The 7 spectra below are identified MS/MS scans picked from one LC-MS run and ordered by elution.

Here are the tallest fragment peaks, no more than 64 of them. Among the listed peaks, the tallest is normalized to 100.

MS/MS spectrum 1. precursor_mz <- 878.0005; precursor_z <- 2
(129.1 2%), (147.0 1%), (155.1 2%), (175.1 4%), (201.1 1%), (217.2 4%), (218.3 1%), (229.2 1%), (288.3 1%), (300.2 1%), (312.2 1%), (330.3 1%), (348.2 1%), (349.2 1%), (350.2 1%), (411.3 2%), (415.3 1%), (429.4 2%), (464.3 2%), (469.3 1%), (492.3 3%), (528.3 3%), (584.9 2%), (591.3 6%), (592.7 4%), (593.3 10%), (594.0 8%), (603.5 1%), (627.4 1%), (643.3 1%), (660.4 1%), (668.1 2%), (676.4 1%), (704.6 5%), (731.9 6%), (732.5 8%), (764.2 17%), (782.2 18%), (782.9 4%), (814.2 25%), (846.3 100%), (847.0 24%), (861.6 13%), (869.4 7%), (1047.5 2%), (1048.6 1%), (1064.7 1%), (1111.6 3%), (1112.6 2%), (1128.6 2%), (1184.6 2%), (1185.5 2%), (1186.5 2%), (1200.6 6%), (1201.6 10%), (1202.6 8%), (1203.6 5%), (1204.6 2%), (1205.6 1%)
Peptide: LDTVVVPTNRPM(ox)IRK
Assignment confidence: fairly confident
Matched peaks:
(129.1 2%) <?>, (147.0 1%) <?>, (155.1 2%) <?>, (175.1 4%) <?>, (201.1 1%) <?>, (217.2 4%) <?>, (218.3 1%) <?>, (229.2 1%) <?>, (288.3 1%) <?>, (300.2 1%) <?>, (312.2 1%) <?>, (330.3 1%) <?>, (348.2 1%) <?>, (349.2 1%) <?>, (350.2 1%) <?>, (411.3 2%) <?>, (415.3 1%) <?>, (429.4 2%) <?>, (464.3 2%) <?>, (469.3 1%) <?>, (492.3 3%) <?>, (528.3 3%) <b5+>, (584.9 2%) <?>, (591.3 6%) <?>, (592.7 4%) <?>, (593.3 10%) <?>, (594.0 8%) <?>, (603.5 1%) <?>, (627.4 1%) <?>, (643.3 1%) <?>, (660.4 1%) <?>, (668.1 2%) <?>, (676.4 1%) <?>, (704.6 5%) <y12-H2O++>, (731.9 6%) <?>, (732.5 8%) <?>, (764.2 17%) <y13++>, (782.2 18%) <?>, (782.9 4%) <?>, (814.2 25%) <?>, (846.3 100%) <?>, (847.0 24%) <?>, (861.6 13%) <?>, (869.4 7%) <?>, (1047.5 2%) <?>, (1048.6 1%) <?>, (1064.7 1%) <?>, (1111.6 3%) <y9-NH3+>, (1112.6 2%) <y9-NH3+ 13C>, (1128.6 2%) <?>, (1184.6 2%) <?>, (1185.5 2%) <?>, (1186.5 2%) <?>, (1200.6 6%) <?>, (1201.6 10%) <?>, (1202.6 8%) <?>, (1203.6 5%) <?>, (1204.6 2%) <?>, (1205.6 1%) <?>

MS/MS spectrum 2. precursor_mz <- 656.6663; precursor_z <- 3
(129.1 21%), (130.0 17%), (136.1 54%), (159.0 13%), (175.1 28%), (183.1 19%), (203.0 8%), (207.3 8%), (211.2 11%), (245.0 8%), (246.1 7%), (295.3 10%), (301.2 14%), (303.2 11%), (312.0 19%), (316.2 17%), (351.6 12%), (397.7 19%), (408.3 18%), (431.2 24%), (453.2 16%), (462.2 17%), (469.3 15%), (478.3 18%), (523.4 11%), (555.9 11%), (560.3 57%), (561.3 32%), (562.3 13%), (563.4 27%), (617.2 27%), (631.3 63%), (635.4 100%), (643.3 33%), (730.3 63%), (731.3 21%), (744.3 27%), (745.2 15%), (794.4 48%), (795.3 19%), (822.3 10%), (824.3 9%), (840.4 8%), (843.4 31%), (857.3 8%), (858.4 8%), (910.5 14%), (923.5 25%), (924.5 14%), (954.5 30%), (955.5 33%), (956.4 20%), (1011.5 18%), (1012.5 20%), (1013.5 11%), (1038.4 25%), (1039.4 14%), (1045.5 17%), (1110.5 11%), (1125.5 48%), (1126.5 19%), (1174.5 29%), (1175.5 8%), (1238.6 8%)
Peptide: AM(ox)RELLLSDEYAEQKR
Assignment confidence: confident
Matched peaks:
(129.1 21%) <?>, (130.0 17%) <?>, (136.1 54%) <immonium Y>, (159.0 13%) <?>, (175.1 28%) <y1+>, (183.1 19%) <?>, (203.0 8%) <?>, (207.3 8%) <?>, (211.2 11%) <?>, (245.0 8%) <?>, (246.1 7%) <?>, (295.3 10%) <?>, (301.2 14%) <?>, (303.2 11%) <y2+>, (312.0 19%) <?>, (316.2 17%) <y5++>, (351.6 12%) <?>, (397.7 19%) <y6++>, (408.3 18%) <?>, (431.2 24%) <y3+>, (453.2 16%) <?>, (462.2 17%) <y7++>, (469.3 15%) <?>, (478.3 18%) <?>, (523.4 11%) <b9++>, (555.9 11%) <?>, (560.3 57%) <y4+>, (561.3 32%) <?>, (562.3 13%) <?>, (563.4 27%) <y9++>, (617.2 27%) <b5+>, (631.3 63%) <y5+>, (635.4 100%) <?>, (643.3 33%) <?>, (730.3 63%) <b6+>, (731.3 21%) <b6+ 13C>, (744.3 27%) <?>, (745.2 15%) <?>, (794.4 48%) <y6+>, (795.3 19%) <y6+ 13C>, (822.3 10%) <?>, (824.3 9%) <b14-H2O++>, (840.4 8%) <?>, (843.4 31%) <b7+>, (857.3 8%) <?>, (858.4 8%) <?>, (910.5 14%) <?>, (923.5 25%) <y7+>, (924.5 14%) <y7+ 13C>, (954.5 30%) <?>, (955.5 33%) <?>, (956.4 20%) <?>, (1011.5 18%) <?>, (1012.5 20%) <?>, (1013.5 11%) <?>, (1038.4 25%) <y8+>, (1039.4 14%) <y8+ 13C>, (1045.5 17%) <b9+>, (1110.5 11%) <?>, (1125.5 48%) <y9+>, (1126.5 19%) <y9+ 13C>, (1174.5 29%) <b10+>, (1175.5 8%) <b10+ 13C>, (1238.6 8%) <y10+>

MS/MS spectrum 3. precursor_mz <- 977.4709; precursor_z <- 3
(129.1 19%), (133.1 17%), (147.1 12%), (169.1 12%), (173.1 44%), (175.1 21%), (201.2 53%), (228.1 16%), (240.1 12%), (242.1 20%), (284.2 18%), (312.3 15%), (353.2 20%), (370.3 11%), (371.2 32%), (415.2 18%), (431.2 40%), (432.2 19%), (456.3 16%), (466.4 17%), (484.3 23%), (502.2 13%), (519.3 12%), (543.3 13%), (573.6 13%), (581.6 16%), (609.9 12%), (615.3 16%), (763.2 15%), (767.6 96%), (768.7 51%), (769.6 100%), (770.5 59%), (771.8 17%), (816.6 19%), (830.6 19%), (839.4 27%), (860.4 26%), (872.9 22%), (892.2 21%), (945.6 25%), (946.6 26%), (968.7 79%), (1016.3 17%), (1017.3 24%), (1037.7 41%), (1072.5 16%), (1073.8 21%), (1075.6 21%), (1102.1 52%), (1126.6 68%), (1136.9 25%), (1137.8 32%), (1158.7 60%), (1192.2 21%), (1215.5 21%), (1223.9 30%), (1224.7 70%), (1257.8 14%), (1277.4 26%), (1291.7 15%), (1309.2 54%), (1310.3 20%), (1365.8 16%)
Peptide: SIIGLMIESNIHEGNQSSEQPRSEM(ox)K
Assignment confidence: fairly confident
Matched peaks:
(129.1 19%) <y1-H2O+>, (133.1 17%) <?>, (147.1 12%) <y1+>, (169.1 12%) <?>, (173.1 44%) <a2+>, (175.1 21%) <?>, (201.2 53%) <b2+>, (228.1 16%) <?>, (240.1 12%) <?>, (242.1 20%) <?>, (284.2 18%) <?>, (312.3 15%) <?>, (353.2 20%) <b4-H2O+>, (370.3 11%) <?>, (371.2 32%) <b4+>, (415.2 18%) <?>, (431.2 40%) <?>, (432.2 19%) <?>, (456.3 16%) <a5+>, (466.4 17%) <b5-H2O+>, (484.3 23%) <b5+>, (502.2 13%) <?>, (519.3 12%) <?>, (543.3 13%) <?>, (573.6 13%) <?>, (581.6 16%) <?>, (609.9 12%) <?>, (615.3 16%) <b6+>, (763.2 15%) <y6+>, (767.6 96%) <?>, (768.7 51%) <?>, (769.6 100%) <?>, (770.5 59%) <?>, (771.8 17%) <?>, (816.6 19%) <y21+++>, (830.6 19%) <?>, (839.4 27%) <b8-H2O+>, (860.4 26%) <?>, (872.9 22%) <?>, (892.2 21%) <?>, (945.6 25%) <?>, (946.6 26%) <?>, (968.7 79%) <?>, (1016.3 17%) <?>, (1017.3 24%) <?>, (1037.7 41%) <y18++>, (1072.5 16%) <?>, (1073.8 21%) <?>, (1075.6 21%) <b20-H2O++>, (1102.1 52%) <y19++>, (1126.6 68%) <?>, (1136.9 25%) <?>, (1137.8 32%) <?>, (1158.7 60%) <y20++>, (1192.2 21%) <?>, (1215.5 21%) <?>, (1223.9 30%) <y21++>, (1224.7 70%) <?>, (1257.8 14%) <?>, (1277.4 26%) <?>, (1291.7 15%) <b12-NH3+>, (1309.2 54%) <y23++>, (1310.3 20%) <?>, (1365.8 16%) <y24++>

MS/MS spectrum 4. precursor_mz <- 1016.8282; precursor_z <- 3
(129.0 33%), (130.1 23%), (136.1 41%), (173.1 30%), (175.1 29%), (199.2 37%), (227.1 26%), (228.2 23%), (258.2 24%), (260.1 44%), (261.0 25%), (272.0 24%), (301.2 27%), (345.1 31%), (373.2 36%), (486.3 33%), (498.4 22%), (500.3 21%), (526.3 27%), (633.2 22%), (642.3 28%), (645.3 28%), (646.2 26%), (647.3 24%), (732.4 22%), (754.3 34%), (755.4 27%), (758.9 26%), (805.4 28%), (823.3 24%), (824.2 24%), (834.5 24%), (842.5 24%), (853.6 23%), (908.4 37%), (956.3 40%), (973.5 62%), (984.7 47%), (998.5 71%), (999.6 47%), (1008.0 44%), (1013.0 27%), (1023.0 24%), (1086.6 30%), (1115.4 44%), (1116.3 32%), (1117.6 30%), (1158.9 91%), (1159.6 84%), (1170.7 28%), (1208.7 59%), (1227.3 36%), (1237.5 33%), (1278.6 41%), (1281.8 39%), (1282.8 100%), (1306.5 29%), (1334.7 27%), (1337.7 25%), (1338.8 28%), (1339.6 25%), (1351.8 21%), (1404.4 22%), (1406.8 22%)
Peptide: SGDLLFVSGQVGSREDGTPEPDFQQQVR
Assignment confidence: confident
Matched peaks:
(129.0 33%) <?>, (130.1 23%) <?>, (136.1 41%) <?>, (173.1 30%) <?>, (175.1 29%) <y1+>, (199.2 37%) <?>, (227.1 26%) <?>, (228.2 23%) <?>, (258.2 24%) <?>, (260.1 44%) <b3+>, (261.0 25%) <?>, (272.0 24%) <?>, (301.2 27%) <?>, (345.1 31%) <?>, (373.2 36%) <b4+>, (486.3 33%) <b5+>, (498.4 22%) <?>, (500.3 21%) <?>, (526.3 27%) <?>, (633.2 22%) <b6+>, (642.3 28%) <?>, (645.3 28%) <?>, (646.2 26%) <?>, (647.3 24%) <?>, (732.4 22%) <b7+>, (754.3 34%) <?>, (755.4 27%) <?>, (758.9 26%) <?>, (805.4 28%) <y6+>, (823.3 24%) <y14++>, (824.2 24%) <?>, (834.5 24%) <?>, (842.5 24%) <?>, (853.6 23%) <?>, (908.4 37%) <?>, (956.3 40%) <?>, (973.5 62%) <y17++>, (984.7 47%) <?>, (998.5 71%) <?>, (999.6 47%) <?>, (1008.0 44%) <?>, (1013.0 27%) <?>, (1023.0 24%) <y18++>, (1086.6 30%) <?>, (1115.4 44%) <y20++>, (1116.3 32%) <?>, (1117.6 30%) <?>, (1158.9 91%) <y21++>, (1159.6 84%) <?>, (1170.7 28%) <?>, (1208.7 59%) <y22++>, (1227.3 36%) <?>, (1237.5 33%) <?>, (1278.6 41%) <?>, (1281.8 39%) <?>, (1282.8 100%) <?>, (1306.5 29%) <?>, (1334.7 27%) <?>, (1337.7 25%) <?>, (1338.8 28%) <y24++>, (1339.6 25%) <?>, (1351.8 21%) <?>, (1404.4 22%) <?>, (1406.8 22%) <?>

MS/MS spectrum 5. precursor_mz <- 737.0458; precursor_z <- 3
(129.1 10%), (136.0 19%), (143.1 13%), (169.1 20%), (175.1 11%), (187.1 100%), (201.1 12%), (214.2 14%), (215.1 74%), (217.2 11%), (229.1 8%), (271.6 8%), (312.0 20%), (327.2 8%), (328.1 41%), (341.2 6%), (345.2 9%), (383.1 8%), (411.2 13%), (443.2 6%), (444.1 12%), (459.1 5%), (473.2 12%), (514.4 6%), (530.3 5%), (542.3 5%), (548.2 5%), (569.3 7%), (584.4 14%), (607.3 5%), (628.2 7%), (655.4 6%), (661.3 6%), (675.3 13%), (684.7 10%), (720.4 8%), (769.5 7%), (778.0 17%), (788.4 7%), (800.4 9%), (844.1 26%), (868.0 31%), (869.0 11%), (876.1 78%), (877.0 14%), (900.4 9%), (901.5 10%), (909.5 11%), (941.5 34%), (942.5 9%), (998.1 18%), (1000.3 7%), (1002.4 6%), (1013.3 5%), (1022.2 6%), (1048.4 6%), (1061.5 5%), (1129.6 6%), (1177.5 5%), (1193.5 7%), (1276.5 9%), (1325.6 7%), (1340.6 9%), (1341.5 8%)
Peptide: TIIMPVDVFEM(ox)ELSDKAVR
Assignment confidence: confident
Matched peaks:
(129.1 10%) <?>, (136.0 19%) <?>, (143.1 13%) <?>, (169.1 20%) <?>, (175.1 11%) <y1+>, (187.1 100%) <a2+>, (201.1 12%) <?>, (214.2 14%) <?>, (215.1 74%) <b2+>, (217.2 11%) <?>, (229.1 8%) <?>, (271.6 8%) <?>, (312.0 20%) <?>, (327.2 8%) <y3-H2O+>, (328.1 41%) <b3+>, (341.2 6%) <?>, (345.2 9%) <y3+>, (383.1 8%) <?>, (411.2 13%) <?>, (443.2 6%) <?>, (444.1 12%) <?>, (459.1 5%) <?>, (473.2 12%) <y4+>, (514.4 6%) <?>, (530.3 5%) <?>, (542.3 5%) <?>, (548.2 5%) <?>, (569.3 7%) <?>, (584.4 14%) <y15+++>, (607.3 5%) <?>, (628.2 7%) <?>, (655.4 6%) <b6+>, (661.3 6%) <?>, (675.3 13%) <y6+>, (684.7 10%) <?>, (720.4 8%) <y12++>, (769.5 7%) <?>, (778.0 17%) <y13++>, (788.4 7%) <y7+>, (800.4 9%) <?>, (844.1 26%) <?>, (868.0 31%) <?>, (869.0 11%) <?>, (876.1 78%) <y15++>, (877.0 14%) <?>, (900.4 9%) <y8-NH3+>, (901.5 10%) <?>, (909.5 11%) <?>, (941.5 34%) <y16++>, (942.5 9%) <?>, (998.1 18%) <y17++>, (1000.3 7%) <?>, (1002.4 6%) <?>, (1013.3 5%) <?>, (1022.2 6%) <?>, (1048.4 6%) <?>, (1061.5 5%) <?>, (1129.6 6%) <?>, (1177.5 5%) <?>, (1193.5 7%) <y10+>, (1276.5 9%) <?>, (1325.6 7%) <?>, (1340.6 9%) <y11+>, (1341.5 8%) <y11+ 13C>

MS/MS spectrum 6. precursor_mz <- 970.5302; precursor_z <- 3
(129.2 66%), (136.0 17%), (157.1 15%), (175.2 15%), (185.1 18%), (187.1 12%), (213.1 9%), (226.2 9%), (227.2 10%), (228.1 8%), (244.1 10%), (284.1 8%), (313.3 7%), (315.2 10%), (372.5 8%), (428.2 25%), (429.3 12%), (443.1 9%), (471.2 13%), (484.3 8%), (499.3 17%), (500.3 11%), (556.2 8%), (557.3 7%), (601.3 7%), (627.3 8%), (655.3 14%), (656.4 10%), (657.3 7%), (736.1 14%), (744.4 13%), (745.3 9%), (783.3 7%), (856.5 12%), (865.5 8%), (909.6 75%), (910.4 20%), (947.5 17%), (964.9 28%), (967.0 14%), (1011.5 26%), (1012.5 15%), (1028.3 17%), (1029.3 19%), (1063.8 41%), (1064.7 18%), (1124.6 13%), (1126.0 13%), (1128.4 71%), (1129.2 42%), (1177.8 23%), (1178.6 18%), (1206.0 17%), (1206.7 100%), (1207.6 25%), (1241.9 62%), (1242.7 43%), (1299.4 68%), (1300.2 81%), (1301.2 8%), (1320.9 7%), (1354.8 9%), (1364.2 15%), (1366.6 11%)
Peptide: ALKDAGVEADEVLEVVMVGGSTRVPLVR
Assignment confidence: fairly confident
Matched peaks:
(129.2 66%) <?>, (136.0 17%) <?>, (157.1 15%) <?>, (175.2 15%) <y1+>, (185.1 18%) <b2+>, (187.1 12%) <?>, (213.1 9%) <?>, (226.2 9%) <?>, (227.2 10%) <?>, (228.1 8%) <?>, (244.1 10%) <?>, (284.1 8%) <?>, (313.3 7%) <b3+>, (315.2 10%) <?>, (372.5 8%) <?>, (428.2 25%) <b4+>, (429.3 12%) <?>, (443.1 9%) <?>, (471.2 13%) <a5+>, (484.3 8%) <y4+>, (499.3 17%) <b5+>, (500.3 11%) <?>, (556.2 8%) <b6+>, (557.3 7%) <?>, (601.3 7%) <?>, (627.3 8%) <?>, (655.3 14%) <b7+>, (656.4 10%) <?>, (657.3 7%) <?>, (736.1 14%) <?>, (744.4 13%) <?>, (745.3 9%) <?>, (783.3 7%) <?>, (856.5 12%) <y16++>, (865.5 8%) <?>, (909.6 75%) <y26+++ or y8-H2O+>, (910.4 20%) <?>, (947.5 17%) <?>, (964.9 28%) <?>, (967.0 14%) <?>, (1011.5 26%) <?>, (1012.5 15%) <?>, (1028.3 17%) <y19++>, (1029.3 19%) <?>, (1063.8 41%) <y20++>, (1064.7 18%) <?>, (1124.6 13%) <?>, (1126.0 13%) <?>, (1128.4 71%) <y21++>, (1129.2 42%) <?>, (1177.8 23%) <y22++>, (1178.6 18%) <?>, (1206.0 17%) <y23++>, (1206.7 100%) <?>, (1207.6 25%) <?>, (1241.9 62%) <y24++>, (1242.7 43%) <?>, (1299.4 68%) <y25++>, (1300.2 81%) <?>, (1301.2 8%) <?>, (1320.9 7%) <?>, (1354.8 9%) <?>, (1364.2 15%) <?>, (1366.6 11%) <?>

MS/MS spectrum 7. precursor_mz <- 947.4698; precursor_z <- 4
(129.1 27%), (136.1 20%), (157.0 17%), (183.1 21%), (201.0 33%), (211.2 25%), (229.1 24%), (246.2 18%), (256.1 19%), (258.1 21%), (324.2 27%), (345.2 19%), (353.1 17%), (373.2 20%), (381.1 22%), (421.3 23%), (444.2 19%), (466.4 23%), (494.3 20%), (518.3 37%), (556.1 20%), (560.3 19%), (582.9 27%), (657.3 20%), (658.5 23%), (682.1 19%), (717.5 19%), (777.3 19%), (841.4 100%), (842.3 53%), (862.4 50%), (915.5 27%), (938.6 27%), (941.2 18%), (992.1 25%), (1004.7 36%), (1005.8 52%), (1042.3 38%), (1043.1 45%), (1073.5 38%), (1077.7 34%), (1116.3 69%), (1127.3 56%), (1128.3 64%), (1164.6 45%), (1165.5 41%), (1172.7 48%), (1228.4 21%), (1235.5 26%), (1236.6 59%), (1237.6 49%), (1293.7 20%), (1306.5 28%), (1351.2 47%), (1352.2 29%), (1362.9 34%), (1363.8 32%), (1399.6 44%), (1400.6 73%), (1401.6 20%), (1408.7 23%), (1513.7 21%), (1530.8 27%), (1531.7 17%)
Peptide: AAIDSGLVDMIDLELFTGDDQVKETVAYAHAHDVK
Assignment confidence: fairly confident
Matched peaks:
(129.1 27%) <y1-H2O+>, (136.1 20%) <immonium Y>, (157.0 17%) <?>, (183.1 21%) <?>, (201.0 33%) <?>, (211.2 25%) <?>, (229.1 24%) <y2-NH3+>, (246.2 18%) <y2+>, (256.1 19%) <b3+>, (258.1 21%) <?>, (324.2 27%) <?>, (345.2 19%) <?>, (353.1 17%) <b4-H2O+>, (373.2 20%) <?>, (381.1 22%) <?>, (421.3 23%) <?>, (444.2 19%) <?>, (466.4 23%) <?>, (494.3 20%) <?>, (518.3 37%) <?>, (556.1 20%) <y10++>, (560.3 19%) <?>, (582.9 27%) <?>, (657.3 20%) <?>, (658.5 23%) <?>, (682.1 19%) <?>, (717.5 19%) <?>, (777.3 19%) <y7+>, (841.4 100%) <?>, (842.3 53%) <?>, (862.4 50%) <?>, (915.5 27%) <?>, (938.6 27%) <?>, (941.2 18%) <?>, (992.1 25%) <y18++>, (1004.7 36%) <?>, (1005.8 52%) <?>, (1042.3 38%) <y19++>, (1043.1 45%) <?>, (1073.5 38%) <b30+++>, (1077.7 34%) <?>, (1116.3 69%) <y20++>, (1127.3 56%) <?>, (1128.3 64%) <?>, (1164.6 45%) <?>, (1165.5 41%) <?>, (1172.7 48%) <y21++>, (1228.4 21%) <?>, (1235.5 26%) <?>, (1236.6 59%) <?>, (1237.6 49%) <?>, (1293.7 20%) <y23++>, (1306.5 28%) <?>, (1351.2 47%) <y24++>, (1352.2 29%) <?>, (1362.9 34%) <?>, (1363.8 32%) <?>, (1399.6 44%) <?>, (1400.6 73%) <?>, (1401.6 20%) <?>, (1408.7 23%) <?>, (1513.7 21%) <?>, (1530.8 27%) <y27++>, (1531.7 17%) <?>

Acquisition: Proteins were digested with trypsin. Mass spectrometer Orbitrap Fusion, fragmentation HCD. Fragment m/z values are accurate only to about 0.5.